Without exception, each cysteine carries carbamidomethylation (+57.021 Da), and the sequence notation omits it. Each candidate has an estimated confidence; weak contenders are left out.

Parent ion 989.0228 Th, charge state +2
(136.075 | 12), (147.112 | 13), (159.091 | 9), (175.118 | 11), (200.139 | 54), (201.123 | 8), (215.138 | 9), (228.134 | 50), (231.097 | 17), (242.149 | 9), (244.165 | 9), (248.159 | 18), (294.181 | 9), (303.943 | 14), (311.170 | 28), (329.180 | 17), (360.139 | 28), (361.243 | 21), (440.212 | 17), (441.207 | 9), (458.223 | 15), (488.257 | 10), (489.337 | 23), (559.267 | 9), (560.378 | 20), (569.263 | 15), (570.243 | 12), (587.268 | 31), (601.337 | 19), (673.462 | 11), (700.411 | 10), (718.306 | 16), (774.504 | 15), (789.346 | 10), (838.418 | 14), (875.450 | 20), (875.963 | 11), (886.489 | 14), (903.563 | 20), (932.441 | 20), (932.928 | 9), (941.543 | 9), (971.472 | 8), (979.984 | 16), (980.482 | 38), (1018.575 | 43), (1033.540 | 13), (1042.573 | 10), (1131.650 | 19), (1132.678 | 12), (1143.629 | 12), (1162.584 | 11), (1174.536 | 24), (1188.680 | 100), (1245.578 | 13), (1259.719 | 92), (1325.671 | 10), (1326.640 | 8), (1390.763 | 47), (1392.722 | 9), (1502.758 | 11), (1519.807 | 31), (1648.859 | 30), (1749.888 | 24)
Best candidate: NLTEEMAGLDETIAKLTK
Certainty: 0.90
Next best: -
Modified residues: none | Elemental formula: C84H145N21O31S | Theoretical neutral mass: 1976.0136 Da | Mass error: +8.8 ppm | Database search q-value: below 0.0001 | Order not shown by the fragments: N1-L2
Marked peaks:
m/z 147.112: y1+
m/z 248.159: y2+
m/z 361.243: y3+
m/z 489.337: y4+
m/z 560.378: y5+
m/z 673.462: y6+
m/z 774.504: y7+
m/z 903.563: y8+
m/z 1018.575: y9+
m/z 1131.650: y10+
m/z 1188.680: y11+
m/z 1259.719: y12+
m/z 1390.763: y13+
m/z 1519.807: y14+
m/z 1648.859: y15+
m/z 1749.888: y16+
m/z 875.450: y16++
m/z 228.134: b2+
m/z 329.180: b3+
m/z 458.223: b4+
m/z 587.268: b5+
m/z 718.306: b6+
m/z 789.346: b7+
m/z 1502.758: y14-NH3+
m/z 311.170: b3-H2O+
m/z 440.212: b4-H2O+
m/z 569.263: b5-H2O+
m/z 570.243: b5-NH3+
m/z 200.139: a2+
m/z 559.267: a5+
m/z 980.482: prec-NH3++
m/z 215.138: int(LT)
m/z 231.097: int(TE)
m/z 242.149: int(AGL)
m/z 360.139: int(TEE)

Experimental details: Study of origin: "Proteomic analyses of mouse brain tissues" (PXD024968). Sample source (organism): Mus musculus. Digest: trypsin. Acquisition: HCD on Q Exactive HF.